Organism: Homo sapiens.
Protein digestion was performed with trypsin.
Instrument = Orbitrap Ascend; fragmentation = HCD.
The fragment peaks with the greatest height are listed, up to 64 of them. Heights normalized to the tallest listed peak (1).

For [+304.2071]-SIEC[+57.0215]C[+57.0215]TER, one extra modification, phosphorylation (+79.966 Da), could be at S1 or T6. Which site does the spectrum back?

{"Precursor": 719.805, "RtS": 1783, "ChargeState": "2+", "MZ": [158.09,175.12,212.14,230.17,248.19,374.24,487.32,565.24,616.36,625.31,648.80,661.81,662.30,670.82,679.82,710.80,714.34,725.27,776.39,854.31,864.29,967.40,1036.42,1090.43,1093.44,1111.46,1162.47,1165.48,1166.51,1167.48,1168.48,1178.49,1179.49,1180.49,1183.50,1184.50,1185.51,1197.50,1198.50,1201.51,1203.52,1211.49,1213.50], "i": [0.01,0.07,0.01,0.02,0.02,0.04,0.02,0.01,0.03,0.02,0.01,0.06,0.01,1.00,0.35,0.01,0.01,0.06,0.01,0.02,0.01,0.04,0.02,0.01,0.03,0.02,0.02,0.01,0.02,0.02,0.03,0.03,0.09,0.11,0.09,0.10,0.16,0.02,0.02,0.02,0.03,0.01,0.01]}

Modified at S1: [+304.2071]-S[+79.9663]IEC[+57.0215]C[+57.0215]TER. A fit to y5 at 725.27, y6 at 854.31 and y7 at 967.40 is obtained with S1 and not with T6.

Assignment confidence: 99%
Fragment assignments: 175.12 = y1, 565.24 = y4, 725.27 = y5, 854.31 = y6, 967.40 = y7, 714.34 = b3, 158.09 = y1-NH3, 487.32 = b2-H3PO4, 616.36 = b3-H3PO4, 776.39 = b4-H3PO4, 1166.51 = b7-H3PO4, 670.82 = prec-H3PO4 2+, 710.80 = prec-H2O 2+